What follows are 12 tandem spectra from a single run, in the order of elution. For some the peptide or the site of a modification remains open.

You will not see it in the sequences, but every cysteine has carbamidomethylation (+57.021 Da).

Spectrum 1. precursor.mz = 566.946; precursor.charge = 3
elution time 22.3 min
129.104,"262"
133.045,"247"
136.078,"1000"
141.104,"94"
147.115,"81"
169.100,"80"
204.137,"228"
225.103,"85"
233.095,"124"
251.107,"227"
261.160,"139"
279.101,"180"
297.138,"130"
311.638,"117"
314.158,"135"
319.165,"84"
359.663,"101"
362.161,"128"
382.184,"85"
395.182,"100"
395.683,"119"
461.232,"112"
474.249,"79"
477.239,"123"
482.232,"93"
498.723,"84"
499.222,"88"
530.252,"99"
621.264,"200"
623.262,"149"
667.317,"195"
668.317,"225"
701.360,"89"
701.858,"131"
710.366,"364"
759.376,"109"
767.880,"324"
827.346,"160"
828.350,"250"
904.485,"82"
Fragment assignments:
| m/z | ion |
|---|---|
| 147.115 | y1+ +K |
| 261.160 | y2+ +N |
| 477.239 | y4+ +SE |
| 904.485 | y8+ |
| 710.366 | y13++ |
| 767.880 | y14++ +D |
| 279.101 | b2+ +YD |
| 129.104 | y1-H2O+ |
| 701.360 | y13-H2O++ |
| 701.858 | y13-NH3++ |
| 251.107 | a2+ |
| 136.078 | imm(Y) |
Sequences that fit: {"YDGTNDKGEIKSENK isolated at M+1": "moderate, 65%", "YDGTNDKGELKSENK isolated at M+1": "very low, 25%"}

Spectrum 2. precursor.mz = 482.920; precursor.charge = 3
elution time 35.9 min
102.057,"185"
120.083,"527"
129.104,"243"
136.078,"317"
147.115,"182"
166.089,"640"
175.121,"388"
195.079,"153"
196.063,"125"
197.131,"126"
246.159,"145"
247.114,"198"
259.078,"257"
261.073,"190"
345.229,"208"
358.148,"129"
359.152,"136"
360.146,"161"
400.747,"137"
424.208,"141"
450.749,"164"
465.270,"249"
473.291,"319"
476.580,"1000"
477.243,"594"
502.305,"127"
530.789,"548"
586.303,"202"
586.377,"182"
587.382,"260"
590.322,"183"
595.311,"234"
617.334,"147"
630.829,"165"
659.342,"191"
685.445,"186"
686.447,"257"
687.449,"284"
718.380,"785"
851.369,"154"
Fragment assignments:
| m/z | ion |
|---|---|
| 175.121 | y1+ +R |
| 400.747 | y6++ |
| 465.270 | y7++ +E |
| 530.789 | y8++ +M |
| 595.311 | y9++ +E |
| 630.829 | y10++ +A |
| 659.342 | y11++ +G |
| 586.303 | y9-H2O++ |
| 476.580 | precursor-H2O+++ |
| 102.057 | imm(E) |
Sequences that fit: {"QGAEMERNELLR isolated at M+1": "very high, 99%"}
Monoisotopic mass: 1444.7093 Da
Share of listed intensity explained: 30%
Order not fixed by the main ion series: R7-L11

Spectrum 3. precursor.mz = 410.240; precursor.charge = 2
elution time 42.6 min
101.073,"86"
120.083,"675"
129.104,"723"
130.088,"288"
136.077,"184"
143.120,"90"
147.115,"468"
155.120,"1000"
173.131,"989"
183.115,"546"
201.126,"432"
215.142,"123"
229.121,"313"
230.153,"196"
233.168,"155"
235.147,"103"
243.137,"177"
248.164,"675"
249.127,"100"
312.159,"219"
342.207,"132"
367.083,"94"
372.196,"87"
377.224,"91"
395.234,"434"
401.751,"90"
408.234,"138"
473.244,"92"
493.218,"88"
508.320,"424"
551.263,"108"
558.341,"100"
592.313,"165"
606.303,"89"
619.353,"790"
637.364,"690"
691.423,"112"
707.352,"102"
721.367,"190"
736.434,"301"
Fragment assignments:
| m/z | ion |
|---|---|
| 147.115 | y1+ +K |
| 248.164 | y2+ +T |
| 395.234 | y3+ +F |
| 508.320 | y4+ +L |
| 637.364 | y5+ +E |
| 736.434 | y6+ +V |
| 183.115 | b2+ +T[Dehydrated]V |
| 312.159 | b3+ +E |
| 129.104 | y1-H2O+ |
| 130.088 | y1-NH3+ |
| 230.153 | y2-H2O+ |
| 377.224 | y3-H2O+ |
| 619.353 | y5-H2O+ |
| 155.120 | a2+ |
| 201.126 | VE-CO internal |
| 215.142 | EL-CO internal |
| 229.121 | VE internal |
| 243.137 | EL internal |
| 249.127 | FT internal |
| 342.207 | VEL internal |
| 120.083 | imm(F) |
Sequences that fit: {"T[Dehydrated]VELFTK": "high, 90%"}
Monoisotopic mass: 818.4538 Da
Share of listed intensity explained: 74%
Order not fixed by the main ion series: none

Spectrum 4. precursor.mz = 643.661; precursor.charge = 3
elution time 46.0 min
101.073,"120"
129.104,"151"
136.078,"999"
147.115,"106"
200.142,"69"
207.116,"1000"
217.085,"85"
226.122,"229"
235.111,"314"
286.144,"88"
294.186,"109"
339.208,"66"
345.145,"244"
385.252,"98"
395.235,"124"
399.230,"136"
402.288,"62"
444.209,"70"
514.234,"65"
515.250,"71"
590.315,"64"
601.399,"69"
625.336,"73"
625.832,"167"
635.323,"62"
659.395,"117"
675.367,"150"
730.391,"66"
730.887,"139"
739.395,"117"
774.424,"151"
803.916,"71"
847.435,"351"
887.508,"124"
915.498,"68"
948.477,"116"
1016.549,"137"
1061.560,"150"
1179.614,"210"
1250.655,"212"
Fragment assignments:
| m/z | ion |
|---|---|
| 147.115 | y1+ +K |
| 402.288 | y3+ +VR |
| 659.395 | y5+ +QE |
| 774.424 | y6+ +D |
| 887.508 | y7+ +I |
| 1016.549 | y8+ +E |
| 1179.614 | y9+ +Y |
| 590.315 | y9++ |
| 1250.655 | y10+ +A |
| 625.832 | y10++ |
| 675.367 | y11++ +V |
| 739.395 | y12++ +Q |
| 803.916 | y13++ +E |
| 847.435 | y14++ +S |
| 235.111 | b2+ +AY |
| 129.104 | y1-H2O+ |
| 730.391 | y12-H2O++ |
| 730.887 | y12-NH3++ |
| 207.116 | a2+ |
| 217.085 | SE internal |
| 345.145 | SEQ internal |
| 101.073 | imm(Q) |
| 136.078 | imm(Y) |
Sequences that fit: {"AYSEQVAYEIDQEVRK isolated at M+1": "very high, 99%"}
Monoisotopic mass: 1926.9323 Da
Share of listed intensity explained: 76%
Order not fixed by the main ion series: A1-Y2, Q12-E13, V14-R15

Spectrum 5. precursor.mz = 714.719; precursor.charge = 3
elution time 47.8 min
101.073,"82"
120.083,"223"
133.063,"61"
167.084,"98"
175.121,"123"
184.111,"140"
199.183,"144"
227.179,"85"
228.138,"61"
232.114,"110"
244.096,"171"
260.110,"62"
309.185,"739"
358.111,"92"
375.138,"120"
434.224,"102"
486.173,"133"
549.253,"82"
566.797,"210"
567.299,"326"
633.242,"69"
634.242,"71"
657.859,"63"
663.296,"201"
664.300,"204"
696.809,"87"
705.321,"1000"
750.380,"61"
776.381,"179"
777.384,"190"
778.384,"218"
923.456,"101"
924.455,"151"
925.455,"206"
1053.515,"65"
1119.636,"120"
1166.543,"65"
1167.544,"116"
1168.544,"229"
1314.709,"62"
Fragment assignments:
| m/z | ion |
|---|---|
| 175.121 | y1+ +R |
| 1314.709 | y11+ |
| 657.859 | y11++ |
| 227.179 | b2+ +IL |
| 199.183 | a2+ |
| 101.073 | imm(Q) |
Sequences that fit: {"ILADQTGQPIEVIEKDTDR isolated at M+1": "low, 60%", "something else": "low, 40%"}

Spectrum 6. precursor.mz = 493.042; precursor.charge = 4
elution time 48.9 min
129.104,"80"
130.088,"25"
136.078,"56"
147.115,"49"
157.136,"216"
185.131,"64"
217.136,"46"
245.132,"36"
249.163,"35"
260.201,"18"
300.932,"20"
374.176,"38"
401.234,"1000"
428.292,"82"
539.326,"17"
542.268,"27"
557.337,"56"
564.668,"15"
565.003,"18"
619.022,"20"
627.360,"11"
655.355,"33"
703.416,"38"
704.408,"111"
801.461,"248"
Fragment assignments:
| m/z | ion |
|---|---|
| 147.115 | y1+ +K |
| 260.201 | y2+ +L |
| 703.416 | y13++ |
| 564.668 | y16+++ +GTK |
| 619.022 | y17+++ +Y |
| 129.104 | y1-H2O+ |
| 130.088 | y1-NH3+ |
| 249.163 | a2+ |
| 136.078 | imm(Y) |
| 565.003 | y16+++ M+1 |
Sequences that fit: {"LYGTKPETGGHLEVLLLK isolated at M+1": "high, 90%"}
Monoisotopic mass: 1967.1092 Da
Share of listed intensity explained: 15%
Order not fixed by the main ion series: G3-K5, P6-L16

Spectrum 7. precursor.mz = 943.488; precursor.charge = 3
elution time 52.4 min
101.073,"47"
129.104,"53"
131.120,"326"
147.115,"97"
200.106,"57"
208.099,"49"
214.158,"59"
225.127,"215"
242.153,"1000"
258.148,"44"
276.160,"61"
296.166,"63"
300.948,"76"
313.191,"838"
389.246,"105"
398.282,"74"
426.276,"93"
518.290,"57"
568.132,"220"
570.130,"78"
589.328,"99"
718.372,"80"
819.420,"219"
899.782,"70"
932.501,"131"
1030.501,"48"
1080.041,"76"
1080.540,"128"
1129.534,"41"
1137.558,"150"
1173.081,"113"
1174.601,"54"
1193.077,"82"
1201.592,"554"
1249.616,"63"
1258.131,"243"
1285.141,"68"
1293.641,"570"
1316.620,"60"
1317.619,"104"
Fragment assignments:
| m/z | ion |
|---|---|
| 147.115 | y1+ +K |
| 276.160 | y2+ +E |
| 389.246 | y3+ +L |
| 518.290 | y4+ +E |
| 589.328 | y5+ +A |
| 718.372 | y6+ +E |
| 819.420 | y7+ +T |
| 932.501 | y8+ +L |
| 1174.601 | y10+ +NQ |
| 1030.501 | y17++ |
| 1080.041 | y18++ +V |
| 1137.558 | y19++ +D |
| 1173.081 | y20++ +A |
| 1201.592 | y21++ +G |
| 1258.131 | y22++ +L |
| 1293.641 | y23++ +A |
| 242.153 | b2+ +LQ |
| 313.191 | b3+ +A |
| 426.276 | b4+ +L |
| 129.104 | y1-H2O+ |
| 258.148 | y2-H2O+ |
| 1193.077 | y21-NH3++ |
| 1249.616 | y22-NH3++ |
| 1285.141 | y23-NH3++ |
| 225.127 | b2-NH3+ |
| 296.166 | b3-NH3+ |
| 214.158 | a2+ |
| 398.282 | a4+ |
| 200.106 | QA internal |
| 101.073 | imm(Q) |
| 1080.540 | y18++ M+1 |
Sequences that fit: {"LQALGADVERVNEEENQLTEAELEK isolated at M+1": "very high, 99%"}
Monoisotopic mass: 2826.3883 Da
Share of listed intensity explained: 84%
Order not fixed by the main ion series: L1-Q2, E9-E15, N16-Q17

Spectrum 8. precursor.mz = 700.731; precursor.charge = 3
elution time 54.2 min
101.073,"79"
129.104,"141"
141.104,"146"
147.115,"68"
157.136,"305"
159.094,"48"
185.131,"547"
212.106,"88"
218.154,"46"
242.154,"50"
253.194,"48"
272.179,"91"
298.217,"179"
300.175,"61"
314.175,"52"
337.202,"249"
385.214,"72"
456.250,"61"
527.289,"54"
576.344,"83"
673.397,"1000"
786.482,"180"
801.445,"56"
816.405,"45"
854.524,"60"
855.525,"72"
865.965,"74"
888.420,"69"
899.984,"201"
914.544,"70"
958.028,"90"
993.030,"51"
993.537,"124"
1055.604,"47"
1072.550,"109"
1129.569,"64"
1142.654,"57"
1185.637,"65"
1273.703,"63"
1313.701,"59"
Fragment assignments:
| m/z | ion |
|---|---|
| 147.115 | y1+ +K |
| 218.154 | y2+ +A |
| 576.344 | y6+ |
| 673.397 | y7+ +P |
| 337.202 | y7++ |
| 786.482 | y8+ +L |
| 914.544 | y9+ +Q |
| 1142.654 | y11+ +DI |
| 1273.703 | y12+ +M |
| 801.445 | y15++ +AEK |
| 865.965 | y16++ +E |
| 958.028 | y18++ +LA |
| 993.537 | y19++ +A |
| 185.131 | b2+ +IA |
| 298.217 | b3+ +L |
| 1072.550 | b10+ |
| 1185.637 | b11+ +I |
| 1313.701 | b12+ +Q |
| 129.104 | y1-H2O+ |
| 157.136 | a2+ |
| 242.154 | IQ internal |
| 314.175 | LAE internal |
| 385.214 | ALAE internal |
| 456.250 | PGTSL internal |
| 527.289 | PGTSLA internal |
| 101.073 | imm(Q) |
Sequences that fit: {"IALAEAEKMDIQLPGTSLAK isolated at M+1": "very high, 99%"}
Monoisotopic mass: 2098.1344 Da
Share of listed intensity explained: 78%
Order not fixed by the main ion series: A6-K8, G15-L18

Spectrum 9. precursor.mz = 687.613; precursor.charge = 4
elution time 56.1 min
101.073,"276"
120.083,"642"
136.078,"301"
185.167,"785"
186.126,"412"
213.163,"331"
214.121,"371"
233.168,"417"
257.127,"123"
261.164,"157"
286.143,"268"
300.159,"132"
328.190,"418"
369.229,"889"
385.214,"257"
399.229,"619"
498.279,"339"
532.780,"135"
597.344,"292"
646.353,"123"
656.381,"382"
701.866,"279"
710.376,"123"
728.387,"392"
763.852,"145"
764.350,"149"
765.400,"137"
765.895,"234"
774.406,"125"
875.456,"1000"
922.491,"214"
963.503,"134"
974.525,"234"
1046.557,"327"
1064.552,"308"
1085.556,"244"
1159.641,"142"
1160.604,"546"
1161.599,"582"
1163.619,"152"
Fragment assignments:
| m/z | ion |
|---|---|
| 963.503 | y8+ |
| 1064.552 | y9+ +T |
| 532.780 | y9++ |
| 1163.619 | y10+ +V |
| 646.353 | y11++ +Q |
| 710.376 | y12++ +Q |
| 774.406 | y13++ +Q |
| 261.164 | b2+ +FL |
| 922.491 | b8+ |
| 1085.556 | b9+ +Y |
| 701.866 | y12-NH3++ |
| 765.400 | y13-H2O++ |
| 765.895 | y13-NH3++ |
| 233.168 | a2+ |
| 300.159 | EVA internal |
| 101.073 | imm(Q) |
| 120.083 | imm(F) |
| 136.078 | imm(Y) |
Sequences that fit: {"FLQPHEVAYLQQQVTTADEMLRK isolated at M+2": "high, 85%", "FLQPHEVAYLQ[Deamidated]QQVTTADEMLRK isolated at M+1": "very low, 5%"}
Monoisotopic mass: 2744.3956 Da
Share of listed intensity explained: 31%
Order not fixed by the main ion series: F1-L2, Q3-A8, T16-K23

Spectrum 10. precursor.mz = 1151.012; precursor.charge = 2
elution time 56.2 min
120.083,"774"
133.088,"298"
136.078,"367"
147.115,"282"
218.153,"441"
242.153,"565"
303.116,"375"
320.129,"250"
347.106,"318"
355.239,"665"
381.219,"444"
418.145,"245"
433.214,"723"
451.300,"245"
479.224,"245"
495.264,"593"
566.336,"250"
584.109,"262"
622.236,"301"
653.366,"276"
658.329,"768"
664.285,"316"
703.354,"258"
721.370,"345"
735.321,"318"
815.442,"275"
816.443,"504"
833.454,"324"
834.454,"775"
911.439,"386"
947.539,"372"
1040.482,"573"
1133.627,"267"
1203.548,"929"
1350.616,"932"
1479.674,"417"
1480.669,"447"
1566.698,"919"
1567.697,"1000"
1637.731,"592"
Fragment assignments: nothing assigned
Sequences that fit: unidentified

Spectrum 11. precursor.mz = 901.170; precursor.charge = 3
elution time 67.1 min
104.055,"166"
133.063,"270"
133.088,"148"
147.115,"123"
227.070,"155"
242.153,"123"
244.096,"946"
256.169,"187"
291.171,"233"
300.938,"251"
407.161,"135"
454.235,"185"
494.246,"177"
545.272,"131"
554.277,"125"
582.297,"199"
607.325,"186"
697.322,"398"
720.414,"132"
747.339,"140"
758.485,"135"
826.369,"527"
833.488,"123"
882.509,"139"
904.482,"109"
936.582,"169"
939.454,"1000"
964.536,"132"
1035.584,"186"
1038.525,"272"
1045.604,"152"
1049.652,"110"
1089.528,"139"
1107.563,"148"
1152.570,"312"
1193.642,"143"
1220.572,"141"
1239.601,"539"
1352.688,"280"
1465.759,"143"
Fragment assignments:
| m/z | ion |
|---|---|
| 494.246 | y4+ |
| 607.325 | y5+ +L |
| 720.414 | y6+ +L |
| 833.488 | y7+ +I |
| 964.536 | y8+ +M |
| 1035.584 | y9+ +A |
| 1193.642 | y11+ +SA |
| 936.582 | b9+ |
| 1049.652 | b10+ +L |
| 104.055 | imm(M) |
Sequences that fit: {"LRPLVGSNVLQNDTSAAMILLFGDR isolated at M+1": "high, 85%", "something else": "very low, 15%"}
Monoisotopic mass: 2699.4429 Da
Share of listed intensity explained: 16%
Order not fixed by the main ion series: L1-V9, Q11-T14, S15-A16, F22-R25

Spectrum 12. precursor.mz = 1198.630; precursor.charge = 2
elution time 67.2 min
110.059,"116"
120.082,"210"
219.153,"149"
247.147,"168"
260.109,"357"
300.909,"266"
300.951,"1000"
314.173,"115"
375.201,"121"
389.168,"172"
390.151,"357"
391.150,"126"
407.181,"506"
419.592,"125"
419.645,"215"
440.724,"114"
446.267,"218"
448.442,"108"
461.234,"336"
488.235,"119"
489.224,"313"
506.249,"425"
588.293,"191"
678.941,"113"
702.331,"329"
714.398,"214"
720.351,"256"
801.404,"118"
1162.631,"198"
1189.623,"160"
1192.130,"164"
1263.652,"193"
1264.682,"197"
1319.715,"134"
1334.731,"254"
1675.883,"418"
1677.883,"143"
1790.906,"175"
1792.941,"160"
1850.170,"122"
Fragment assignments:
| m/z | ion |
|---|---|
| 446.267 | y4+ |
| 1162.631 | y12+ |
| 1263.652 | y13+ +T |
| 1334.731 | y14+ +A |
| 1675.883 | y17+ +PML |
| 1790.906 | y18+ +D |
| 260.109 | b2+ +QM |
| 407.181 | b3+ +F |
| 506.249 | b4+ +V |
| 720.351 | b6+ +VD |
| 389.168 | b3-H2O+ |
| 390.151 | b3-NH3+ |
| 488.235 | b4-H2O+ |
| 489.224 | b4-NH3+ |
| 588.293 | b5-NH3+ |
| 702.331 | b6-H2O+ |
| 1189.623 | precursor-NH3++ |
| 219.153 | FV-CO internal |
| 247.147 | FV internal |
| 314.173 | VVD internal |
| 120.082 | imm(F) |
Sequences that fit: {"QMFVVDPMLATGGSAIM[Oxidation]AIDALK isolated at M+1": "high, 90%"}
Monoisotopic mass: 2394.1997 Da
Share of listed intensity explained: 58%
Order not fixed by the main ion series: Q1-M2, P7-L9, G12-I19, D20-K23

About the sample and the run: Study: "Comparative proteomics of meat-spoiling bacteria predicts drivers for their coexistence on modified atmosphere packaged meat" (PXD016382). Conditions of this sample: material: bacterial cells; medium: meat simulation medium; time: exponential growth phase. The proteins had been digested by trypsin. Instrument = Q Exactive HF-X; fragmentation = HCD.